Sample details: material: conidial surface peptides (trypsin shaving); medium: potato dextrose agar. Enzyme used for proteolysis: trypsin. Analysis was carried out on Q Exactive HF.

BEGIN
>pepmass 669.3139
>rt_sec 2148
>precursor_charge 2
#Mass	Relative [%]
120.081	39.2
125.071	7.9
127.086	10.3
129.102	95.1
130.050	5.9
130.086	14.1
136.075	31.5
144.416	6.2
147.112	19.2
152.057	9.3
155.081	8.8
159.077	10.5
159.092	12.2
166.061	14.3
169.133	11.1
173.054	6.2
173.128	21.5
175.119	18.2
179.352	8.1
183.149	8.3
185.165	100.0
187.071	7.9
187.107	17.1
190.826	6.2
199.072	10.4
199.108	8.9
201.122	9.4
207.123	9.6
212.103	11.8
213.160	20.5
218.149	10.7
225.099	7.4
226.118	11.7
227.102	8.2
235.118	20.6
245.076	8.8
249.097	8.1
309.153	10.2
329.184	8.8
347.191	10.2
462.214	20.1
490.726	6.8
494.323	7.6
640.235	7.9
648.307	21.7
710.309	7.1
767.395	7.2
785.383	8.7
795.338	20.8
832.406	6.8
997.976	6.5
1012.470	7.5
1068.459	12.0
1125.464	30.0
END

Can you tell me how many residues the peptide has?
It contains 13 residues.

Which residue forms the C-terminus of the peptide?
Lysine, K.

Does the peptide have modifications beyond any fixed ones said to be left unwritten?
None to report.

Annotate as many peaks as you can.
a2 (185.165); y1-H2O (129.102); F immonium (120.081); y11 (1125.464); y7 (795.338); b2 (213.160); y4 (462.214); y1 (147.112); y1-NH3 (130.086); y10 (1068.459); y2 (218.149); y3 (347.191); y2-NH3 (201.122); y3-H2O (329.184)

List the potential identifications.
LVGGSEFGEDEAK
Reliability: confident, 99%

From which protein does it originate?
Beta-cyclopiazonate dehydrogenase (ALT_7392, A0AAN4TCU9, Aspergillus lentulus), residues 356 to 368 (other genes whose proteins hold it: 1).